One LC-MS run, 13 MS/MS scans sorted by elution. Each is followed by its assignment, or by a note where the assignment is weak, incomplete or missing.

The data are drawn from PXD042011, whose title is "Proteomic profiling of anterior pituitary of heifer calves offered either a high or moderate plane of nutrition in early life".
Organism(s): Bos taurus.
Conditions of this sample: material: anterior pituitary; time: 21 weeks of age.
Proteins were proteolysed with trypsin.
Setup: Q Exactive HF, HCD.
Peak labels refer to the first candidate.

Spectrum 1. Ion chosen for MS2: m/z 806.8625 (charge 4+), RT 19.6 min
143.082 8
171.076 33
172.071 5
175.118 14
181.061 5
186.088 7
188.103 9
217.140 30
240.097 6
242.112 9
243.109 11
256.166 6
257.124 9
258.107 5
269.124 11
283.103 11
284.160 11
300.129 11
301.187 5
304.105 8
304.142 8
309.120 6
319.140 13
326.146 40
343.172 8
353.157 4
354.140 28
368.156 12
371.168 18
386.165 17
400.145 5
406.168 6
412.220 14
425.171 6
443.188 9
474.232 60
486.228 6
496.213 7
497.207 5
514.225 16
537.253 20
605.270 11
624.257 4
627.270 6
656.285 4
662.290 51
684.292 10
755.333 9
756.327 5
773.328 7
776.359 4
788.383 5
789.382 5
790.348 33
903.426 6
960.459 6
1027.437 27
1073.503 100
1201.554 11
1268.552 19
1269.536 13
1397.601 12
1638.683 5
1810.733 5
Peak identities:
175.118 y1 +R
474.232 y4 +P(ox)GE
605.270 y5 +M
662.290 y6 +G
790.348 y7 +Q
903.426 y8 +L
960.459 y9 +G
1073.503 y10 +P(ox)
537.253 y10++
1201.554 y12 +GA
776.359 y25+++
243.109 b3 +GAN
300.129 b4 +G
371.168 b5 +A
1269.536 b15
1397.601 b17 +GA
1638.683 b20 +P(ox)GA
343.172 y3-H2O
773.328 y7-NH3
283.103 b4-NH3
353.157 b5-H2O
354.140 b5-NH3
143.082 int P(ox)G-CO
171.076 int P(ox)G
172.071 int NG
186.088 int AN
240.097 int P(ox)GS-H2O
242.112 int GAP(ox)
257.124 int QGA
258.107 int P(ox)GS
284.160 int P(ox)GL
386.165 int P(ox)GSQ
400.145 int P(ox)GND
412.220 int P(ox)GLQ
443.188 int P(ox)GSQG
514.225 int P(ox)GSQGA
Match: GANGAP(ox)GNDGAKGDAGAP(ox)GAP(ox)GSQGAP(ox)GLQGMP(ox)GER
Chance of being right: 0.30

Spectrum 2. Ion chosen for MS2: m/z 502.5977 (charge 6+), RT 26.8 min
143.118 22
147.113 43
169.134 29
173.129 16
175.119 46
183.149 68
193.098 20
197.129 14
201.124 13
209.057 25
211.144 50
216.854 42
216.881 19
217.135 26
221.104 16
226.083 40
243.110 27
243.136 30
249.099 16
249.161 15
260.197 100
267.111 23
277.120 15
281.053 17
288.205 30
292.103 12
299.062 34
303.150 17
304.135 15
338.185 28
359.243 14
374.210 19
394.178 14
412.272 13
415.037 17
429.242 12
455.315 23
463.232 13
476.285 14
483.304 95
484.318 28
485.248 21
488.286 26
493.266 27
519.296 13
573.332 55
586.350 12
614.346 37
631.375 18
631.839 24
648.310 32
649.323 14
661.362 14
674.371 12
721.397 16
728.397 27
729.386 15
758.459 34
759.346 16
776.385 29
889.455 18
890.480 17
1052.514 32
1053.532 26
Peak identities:
175.119 y1 +R
288.205 y2 +I
476.285 y4 +ST
573.332 y5 +P
758.459 y7 +GK
412.272 b4
483.304 b5 +A
614.346 b6 +M
728.397 b7 +N
1052.514 b10-NH3
586.350 a6
463.232 int VEHP
Match: VRGVAMNP(ox)VEHPFGGGNHQHIGKPSTIR selected as M+2
Chance of being right: 0.40
Next best: VRGVAMNPVEHP(ox)FGGGNHQHIGKPSTIR selected as M+2 (0.30)

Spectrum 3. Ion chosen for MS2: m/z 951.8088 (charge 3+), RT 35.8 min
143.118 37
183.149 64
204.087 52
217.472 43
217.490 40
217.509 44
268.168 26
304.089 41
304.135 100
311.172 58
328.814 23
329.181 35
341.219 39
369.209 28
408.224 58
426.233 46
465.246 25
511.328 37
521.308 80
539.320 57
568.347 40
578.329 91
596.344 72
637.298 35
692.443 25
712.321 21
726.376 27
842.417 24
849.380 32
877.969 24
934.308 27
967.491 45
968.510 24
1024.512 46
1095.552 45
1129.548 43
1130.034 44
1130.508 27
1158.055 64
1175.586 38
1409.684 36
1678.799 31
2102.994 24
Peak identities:
726.376 y8
967.491 y11 +PSG
1024.512 y12 +G
1095.552 y13 +A
1129.548 y26++
1158.055 y27++ +G
329.181 b4
426.233 b5 +P
539.320 b6 +I
596.344 b7 +G
311.172 b4-H2O
408.224 b5-H2O
521.308 b6-H2O
578.329 b7-H2O
143.118 a2
568.347 a7
Match: GLTGPIGPP(ox)GPAGAP(ox)GDKGEAGPSGPAGPTGAR
Chance of being right: 0.15
Next best: GLTGPIGP(ox)P(ox)GPAGAPGDKGEAGPSGPAGPTGAR (0.10); GLTGPIGPP(ox)GP(ox)AGAPGDKGEAGPSGPAGPTGAR (0.10)

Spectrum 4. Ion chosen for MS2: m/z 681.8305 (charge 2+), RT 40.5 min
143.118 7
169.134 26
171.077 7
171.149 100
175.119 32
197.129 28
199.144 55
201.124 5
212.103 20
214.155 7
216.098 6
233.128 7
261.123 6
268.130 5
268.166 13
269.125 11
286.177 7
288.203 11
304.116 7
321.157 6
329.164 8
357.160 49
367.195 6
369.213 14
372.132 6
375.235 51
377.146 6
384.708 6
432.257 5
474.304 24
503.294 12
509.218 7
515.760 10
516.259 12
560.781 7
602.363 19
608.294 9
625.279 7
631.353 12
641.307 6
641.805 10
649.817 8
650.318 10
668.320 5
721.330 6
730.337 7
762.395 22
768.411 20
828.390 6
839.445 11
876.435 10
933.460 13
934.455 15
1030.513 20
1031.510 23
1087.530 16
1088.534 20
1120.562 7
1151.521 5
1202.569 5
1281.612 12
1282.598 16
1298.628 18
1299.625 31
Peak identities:
175.119 y1 +R
432.257 y4 +SVA
503.294 y5 +A
631.353 y6 +Q
768.411 y7 +H
384.708 y7++
839.445 y8 +A
608.294 y12++
377.146 b4
Match: FGGDFAHQASVAR
Chance of being right: 0.90

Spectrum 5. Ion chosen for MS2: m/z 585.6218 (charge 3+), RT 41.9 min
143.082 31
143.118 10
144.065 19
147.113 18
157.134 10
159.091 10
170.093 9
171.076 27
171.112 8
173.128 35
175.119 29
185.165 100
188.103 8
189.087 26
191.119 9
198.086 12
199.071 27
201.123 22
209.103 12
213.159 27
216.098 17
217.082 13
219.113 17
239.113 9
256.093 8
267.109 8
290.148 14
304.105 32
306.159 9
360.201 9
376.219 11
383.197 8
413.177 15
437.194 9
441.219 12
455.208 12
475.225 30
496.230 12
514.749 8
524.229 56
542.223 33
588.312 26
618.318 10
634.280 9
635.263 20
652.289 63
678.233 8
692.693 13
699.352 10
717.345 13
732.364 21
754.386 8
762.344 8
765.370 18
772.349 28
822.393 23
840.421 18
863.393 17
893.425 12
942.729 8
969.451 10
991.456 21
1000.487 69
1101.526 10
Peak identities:
175.119 y1 +R
475.225 y4 +GNE
588.312 y5 +L
717.345 y6 +E
1000.487 y8 +PW
1101.526 y9 +T
213.159 b2 +VL
754.386 b7
699.352 y6-H2O
762.344 y13-H2O++
185.165 a2
159.091 Imm-W
Match: VLSSEHTPWELGNER selected as M+1
Chance of being right: 0.99

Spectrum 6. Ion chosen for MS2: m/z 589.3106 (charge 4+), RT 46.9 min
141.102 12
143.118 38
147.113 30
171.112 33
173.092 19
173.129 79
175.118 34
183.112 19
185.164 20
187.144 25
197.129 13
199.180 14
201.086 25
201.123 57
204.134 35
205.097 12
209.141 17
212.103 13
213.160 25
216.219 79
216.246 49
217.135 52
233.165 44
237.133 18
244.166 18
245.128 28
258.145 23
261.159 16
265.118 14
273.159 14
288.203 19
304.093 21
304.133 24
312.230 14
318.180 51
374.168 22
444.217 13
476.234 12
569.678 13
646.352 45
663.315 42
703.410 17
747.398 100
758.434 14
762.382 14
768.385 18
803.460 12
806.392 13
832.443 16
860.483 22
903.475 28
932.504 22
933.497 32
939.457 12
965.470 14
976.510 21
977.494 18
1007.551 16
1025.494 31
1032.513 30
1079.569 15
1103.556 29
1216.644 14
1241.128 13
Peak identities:
147.113 y1 +K
832.443 y7
903.475 y8 +A
1032.513 y9 +E
1103.556 y10 +A
1216.644 y11 +I
201.123 b2 +LS
183.112 b2-H2O
173.129 a2
244.166 a3
444.217 int SAER
Match: LSAERPLNEQIAEAEADEIKK
Chance of being right: 0.90

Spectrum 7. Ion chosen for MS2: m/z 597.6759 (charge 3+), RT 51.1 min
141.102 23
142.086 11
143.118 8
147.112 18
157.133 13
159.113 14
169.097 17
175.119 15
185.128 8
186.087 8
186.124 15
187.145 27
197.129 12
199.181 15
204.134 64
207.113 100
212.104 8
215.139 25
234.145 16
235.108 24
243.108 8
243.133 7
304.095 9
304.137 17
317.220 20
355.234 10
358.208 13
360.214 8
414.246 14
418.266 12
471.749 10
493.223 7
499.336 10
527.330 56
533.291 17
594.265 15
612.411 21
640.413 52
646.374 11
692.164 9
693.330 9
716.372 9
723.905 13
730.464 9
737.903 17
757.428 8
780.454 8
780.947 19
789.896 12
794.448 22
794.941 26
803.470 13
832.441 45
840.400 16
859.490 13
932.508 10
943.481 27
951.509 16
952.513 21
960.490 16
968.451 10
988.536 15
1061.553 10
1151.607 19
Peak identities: none made
Match: no confident match

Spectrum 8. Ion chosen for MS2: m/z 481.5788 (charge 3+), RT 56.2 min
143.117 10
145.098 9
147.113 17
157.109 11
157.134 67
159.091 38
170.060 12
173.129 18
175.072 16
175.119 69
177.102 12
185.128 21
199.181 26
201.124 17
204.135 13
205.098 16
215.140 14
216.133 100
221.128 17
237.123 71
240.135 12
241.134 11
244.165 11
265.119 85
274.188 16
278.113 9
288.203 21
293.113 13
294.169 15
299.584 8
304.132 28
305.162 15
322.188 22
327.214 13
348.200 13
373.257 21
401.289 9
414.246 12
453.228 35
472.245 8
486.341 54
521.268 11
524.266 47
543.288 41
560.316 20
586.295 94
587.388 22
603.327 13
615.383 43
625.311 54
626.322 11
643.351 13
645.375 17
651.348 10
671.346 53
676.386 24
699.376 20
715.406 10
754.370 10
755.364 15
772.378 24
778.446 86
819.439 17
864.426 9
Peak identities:
175.119 y1 +R
322.188 y2 +F
453.228 y3 +M
524.266 y4 +A
625.311 y5 +T
772.378 y6 +F
327.214 b2 +(cam)-RI
414.246 b3 +S
543.288 b4 +E
671.346 b5 +Q
157.109 y1-H2O
305.162 y2-NH3
754.370 y6-H2O
643.351 a5
304.132 int TAM
Match: (cam)-RISEQFTAMFR
Chance of being right: 0.70

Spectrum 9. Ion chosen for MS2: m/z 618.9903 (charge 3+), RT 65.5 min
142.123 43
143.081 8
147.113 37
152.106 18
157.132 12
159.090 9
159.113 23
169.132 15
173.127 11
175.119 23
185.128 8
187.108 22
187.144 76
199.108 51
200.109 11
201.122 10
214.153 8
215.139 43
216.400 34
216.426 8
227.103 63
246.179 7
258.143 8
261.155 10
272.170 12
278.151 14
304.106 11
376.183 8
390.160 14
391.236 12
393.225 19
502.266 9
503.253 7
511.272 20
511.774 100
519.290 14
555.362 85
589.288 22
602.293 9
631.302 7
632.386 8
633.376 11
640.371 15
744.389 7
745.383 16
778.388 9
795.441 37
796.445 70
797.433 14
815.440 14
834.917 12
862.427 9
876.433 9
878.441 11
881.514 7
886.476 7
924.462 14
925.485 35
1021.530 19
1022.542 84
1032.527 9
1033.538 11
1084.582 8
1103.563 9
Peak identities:
147.113 y1 +K
246.179 y2 +V
815.440 y7
886.476 y8 +A
1033.538 y9 +F
778.388 y13++
834.917 y14++ +L
878.441 y15++ +S
187.108 b2 +VS
797.433 y7-H2O
159.113 a2
Match: VSLDVNH(cam)FAPEELTVK
Chance of being right: 0.35

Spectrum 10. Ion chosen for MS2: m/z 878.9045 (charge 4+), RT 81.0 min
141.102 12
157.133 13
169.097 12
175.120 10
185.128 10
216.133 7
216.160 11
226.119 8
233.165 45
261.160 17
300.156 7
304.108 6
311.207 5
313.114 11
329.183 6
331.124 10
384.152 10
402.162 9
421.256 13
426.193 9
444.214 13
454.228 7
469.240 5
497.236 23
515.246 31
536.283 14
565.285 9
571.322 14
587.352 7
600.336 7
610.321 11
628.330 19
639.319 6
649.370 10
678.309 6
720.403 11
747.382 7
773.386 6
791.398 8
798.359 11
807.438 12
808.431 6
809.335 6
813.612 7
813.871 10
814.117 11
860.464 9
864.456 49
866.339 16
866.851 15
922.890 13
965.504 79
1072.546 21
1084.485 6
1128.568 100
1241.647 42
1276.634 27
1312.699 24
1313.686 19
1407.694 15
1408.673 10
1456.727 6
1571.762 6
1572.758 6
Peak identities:
587.352 y6
747.382 y7 +C(cam)
860.464 y8 +I
1072.546 y10 +PD
565.285 y11++ +G
1276.634 y12 +F
1084.485 y30+++
813.612 y30++++
261.160 b2 +LF
233.165 a2
Match: LFPAGLDQTDMHGDSEYNIMFGPDIC(cam)GPGTKK selected as M+1
Chance of being right: 0.90

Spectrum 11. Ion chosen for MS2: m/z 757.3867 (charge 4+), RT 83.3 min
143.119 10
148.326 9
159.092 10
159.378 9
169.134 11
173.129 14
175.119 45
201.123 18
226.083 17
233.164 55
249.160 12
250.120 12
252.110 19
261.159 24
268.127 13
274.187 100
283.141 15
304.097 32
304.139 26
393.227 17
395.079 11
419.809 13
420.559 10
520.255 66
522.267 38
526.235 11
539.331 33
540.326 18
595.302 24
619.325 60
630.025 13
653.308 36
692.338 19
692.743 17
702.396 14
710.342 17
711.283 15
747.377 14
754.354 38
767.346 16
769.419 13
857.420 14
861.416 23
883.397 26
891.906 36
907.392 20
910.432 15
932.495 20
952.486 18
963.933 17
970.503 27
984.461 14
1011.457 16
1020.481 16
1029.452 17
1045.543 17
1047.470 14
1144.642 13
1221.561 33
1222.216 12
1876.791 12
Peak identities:
175.119 y1 +R
595.302 y4 +FC(cam)I
710.342 y5 +D
767.346 y6 +G
1221.561 y10
891.906 y15++
769.419 b7
932.495 b8 +Y
1144.642 b10 +IV
883.397 y15-NH3++
Match: FKLPPGEYIVVPSTFEPNKDGDFC(cam)IR selected as M+1
Chance of being right: 0.90

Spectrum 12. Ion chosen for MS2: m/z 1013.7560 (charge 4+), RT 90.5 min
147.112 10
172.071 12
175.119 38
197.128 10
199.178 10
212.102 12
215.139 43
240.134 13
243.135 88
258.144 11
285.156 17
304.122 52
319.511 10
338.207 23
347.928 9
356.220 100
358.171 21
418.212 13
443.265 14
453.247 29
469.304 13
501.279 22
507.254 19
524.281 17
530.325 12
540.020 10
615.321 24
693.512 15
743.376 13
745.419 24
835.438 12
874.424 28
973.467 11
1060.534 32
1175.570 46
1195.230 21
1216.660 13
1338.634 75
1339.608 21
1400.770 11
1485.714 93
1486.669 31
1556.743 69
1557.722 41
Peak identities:
175.119 y1 +R
501.279 y5
615.321 y6 +N
743.376 y7 +Q
874.424 y8 +M
243.135 b2 +EL
356.220 b3 +L
469.304 b4 +L
338.207 b3-H2O
215.139 a2
240.134 int PAA
Match: ELLLPNWQGSGSHGLTITQRDDGVFVQEVMQNSPAAR selected as M+1
Chance of being right: 0.35
Next best: ELLLPN(deam)WQGSGSHGLTITQRDDGVFVQEVMQNSPAAR (0.10)

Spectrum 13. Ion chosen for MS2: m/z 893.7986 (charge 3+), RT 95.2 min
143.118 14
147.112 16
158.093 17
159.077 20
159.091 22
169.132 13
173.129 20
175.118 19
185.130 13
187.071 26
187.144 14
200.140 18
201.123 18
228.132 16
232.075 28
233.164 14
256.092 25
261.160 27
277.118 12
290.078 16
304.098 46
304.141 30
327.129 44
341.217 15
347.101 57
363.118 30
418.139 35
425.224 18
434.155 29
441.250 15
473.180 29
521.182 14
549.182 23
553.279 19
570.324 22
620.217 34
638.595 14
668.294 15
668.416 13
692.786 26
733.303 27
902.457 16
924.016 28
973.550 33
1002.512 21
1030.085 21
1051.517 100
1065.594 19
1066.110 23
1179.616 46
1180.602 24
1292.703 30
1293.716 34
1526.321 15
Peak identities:
147.112 y1 +K
425.224 y3 +FM
553.279 y4 +Q
1051.517 y9
1179.616 y10 +K
1292.703 y11 +L
924.016 y17++
973.550 y18++ +V
1030.085 y19++ +I
1065.594 y20++ +A
187.071 b2 +GE
347.101 b3 +C(cam)
418.139 b4 +A
549.182 b5 +M
620.217 b6 +A
733.303 b7 +I
159.077 a2
521.182 a5
185.130 int AI
200.140 int VQ-CO
228.132 int VQ
232.075 int C(cam)A
341.217 int AIVG
363.118 int C(cam)AM
434.155 int C(cam)AMA
1293.716 y11 M+1
Match: GEC(cam)AMAIVGGVN(deam)ILLKPNTSVQFMK selected as M+1
Chance of being right: 0.90